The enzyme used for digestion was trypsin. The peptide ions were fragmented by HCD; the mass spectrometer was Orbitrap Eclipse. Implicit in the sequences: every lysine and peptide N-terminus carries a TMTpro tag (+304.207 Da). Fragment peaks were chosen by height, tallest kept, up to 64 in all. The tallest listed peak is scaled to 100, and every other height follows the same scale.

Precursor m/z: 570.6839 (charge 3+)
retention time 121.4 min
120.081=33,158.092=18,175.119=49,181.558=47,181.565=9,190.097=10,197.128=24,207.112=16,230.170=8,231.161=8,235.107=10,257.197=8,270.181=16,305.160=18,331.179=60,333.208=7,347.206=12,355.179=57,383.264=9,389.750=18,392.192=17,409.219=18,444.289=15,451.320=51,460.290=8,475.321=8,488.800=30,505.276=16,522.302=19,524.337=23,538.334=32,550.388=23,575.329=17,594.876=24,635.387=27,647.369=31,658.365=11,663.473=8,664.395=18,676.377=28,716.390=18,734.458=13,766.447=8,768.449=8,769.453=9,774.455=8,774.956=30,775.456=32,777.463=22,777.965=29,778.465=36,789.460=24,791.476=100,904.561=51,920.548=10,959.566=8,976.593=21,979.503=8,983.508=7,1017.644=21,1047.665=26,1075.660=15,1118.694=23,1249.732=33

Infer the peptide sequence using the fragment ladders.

The precursor ion at m/z 570.6839 carries charge 3+, so its neutral mass is 1709.030 Da.

Take water plus a proton (19.018) as the start and read the y series from the C-terminus:
y1 175.119: +156.101 = R
y3 409.219: +234.100 = a gap, perhaps A + Y, or F + S, or H + P
y4 522.302: +113.083 = L/I
y5 635.387: +113.085 = L/I
y6 734.458: +99.071 = V
y7 791.476: +57.018 = G
y8 904.561: +113.085 = L/I
y9 1017.644: +113.083 = L/I
y10 1118.694: +101.050 = T
y11 1249.732: +131.038 = M
Between the last y ion and the whole peptide (MH+): 460.31 = R with the terminal +304.21

b ions read from the N-terminal end; the starting point is a proton (1.007):
b 976.593: +975.586 = residues not identified by this step
b 1075.660: +99.067 = V

These steps get as far as RMTLLGVLL<234.100>R, leaving the gaps open. Any L could be I.

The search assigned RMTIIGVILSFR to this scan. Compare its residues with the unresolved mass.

234.100 = SF (calculated 234.100)
Whole peptide: calculated 1709.035 Da, measured 1709.030.

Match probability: 99%
Explained peaks: 175.119 is y1+, 409.219 is y3+, 522.302 is y4+, 635.387 is y5+, 734.458 is y6+, 791.476 is y7+, 904.561 is y8+, 1017.644 is y9+, 1118.694 is y10+, 1249.732 is y11+, 231.161 is b1++, 347.206 is b3++, 460.290 is b5++, 976.593 is b6+, 488.800 is b6++, 1075.660 is b7+, 538.334 is b7++, 594.876 is b8++, 158.092 is y1-NH3+, 305.160 is y2-NH3+, 392.192 is y3-NH3+, 505.276 is y4-NH3+, 774.455 is y7-NH3+, 575.329 is b2-NH3+, 676.377 is b3-NH3+, 789.460 is b4-NH3+, 959.566 is b6-NH3+, 1047.665 is a7+, 207.112 is int. SF-CO, 235.107 is int. SF, 270.181 is int. IGV, 383.264 is int. IIGV, 120.081 is immonium F